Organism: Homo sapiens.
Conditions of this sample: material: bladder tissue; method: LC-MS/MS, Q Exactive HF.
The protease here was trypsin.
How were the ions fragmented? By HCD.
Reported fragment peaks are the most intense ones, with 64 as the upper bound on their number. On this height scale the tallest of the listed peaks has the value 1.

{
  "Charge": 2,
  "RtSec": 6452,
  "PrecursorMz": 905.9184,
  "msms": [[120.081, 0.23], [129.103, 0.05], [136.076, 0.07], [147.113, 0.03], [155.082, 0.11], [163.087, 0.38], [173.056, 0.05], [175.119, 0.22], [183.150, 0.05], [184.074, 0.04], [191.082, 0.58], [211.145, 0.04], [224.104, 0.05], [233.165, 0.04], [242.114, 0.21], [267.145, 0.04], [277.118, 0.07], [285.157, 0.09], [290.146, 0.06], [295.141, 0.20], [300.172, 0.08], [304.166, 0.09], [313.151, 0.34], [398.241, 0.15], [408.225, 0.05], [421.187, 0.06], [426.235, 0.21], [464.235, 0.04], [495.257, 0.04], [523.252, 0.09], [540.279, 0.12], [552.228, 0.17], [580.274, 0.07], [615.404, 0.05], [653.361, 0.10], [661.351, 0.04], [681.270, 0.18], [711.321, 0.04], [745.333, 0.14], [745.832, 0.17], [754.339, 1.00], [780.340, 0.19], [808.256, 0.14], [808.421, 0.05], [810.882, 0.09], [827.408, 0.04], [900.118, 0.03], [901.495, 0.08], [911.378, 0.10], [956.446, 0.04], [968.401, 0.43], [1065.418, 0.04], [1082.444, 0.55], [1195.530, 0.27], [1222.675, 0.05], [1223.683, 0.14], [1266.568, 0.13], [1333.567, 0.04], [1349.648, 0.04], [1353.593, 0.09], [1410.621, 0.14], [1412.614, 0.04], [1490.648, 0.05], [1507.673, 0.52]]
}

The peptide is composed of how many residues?
It has 16 residues.

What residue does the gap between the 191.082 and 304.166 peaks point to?
The interval measures 113.084 and matches leucine or isoleucine (L/I), residue mass 113.084.

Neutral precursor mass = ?
1809.822 Da, which is the difference m/z − 1.00728 multiplied by 2.

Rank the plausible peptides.
[+43.0058]-FIPGSALNGMVEMMDR
Reliability: 99%

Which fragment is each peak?
m/z 175.119: y1 +R
m/z 290.146: y2 +D
m/z 421.187: y3 +M
m/z 552.228: y4 +M
m/z 681.270: y5 +E
m/z 780.340: y6 +V
m/z 911.378: y7 +M
m/z 968.401: y8 +G
m/z 1082.444: y9 +N
m/z 1195.530: y10 +L
m/z 1266.568: y11 +A
m/z 1353.593: y12 +S
m/z 1410.621: y13 +G
m/z 1507.673: y14 +P
m/z 754.339: y14 2+
m/z 810.882: y15 2+ +I
m/z 191.082: b1 +[+43.0058]-F
m/z 304.166: b2 +I
m/z 1065.418: y9-NH3
m/z 1490.648: y14-NH3
m/z 745.333: y14-H2O 2+
m/z 745.832: y14-NH3 2+
m/z 163.087: a1
m/z 155.082: int. PG
m/z 183.150: int. IP-CO
m/z 211.145: int. IP
m/z 224.104: int. PGS-H2O
m/z 242.114: int. PGS
m/z 285.157: int. LNG
m/z 313.151: int. PGSA
m/z 426.235: int. PGSAL
m/z 540.279: int. PGSALN
m/z 120.081: imm(F)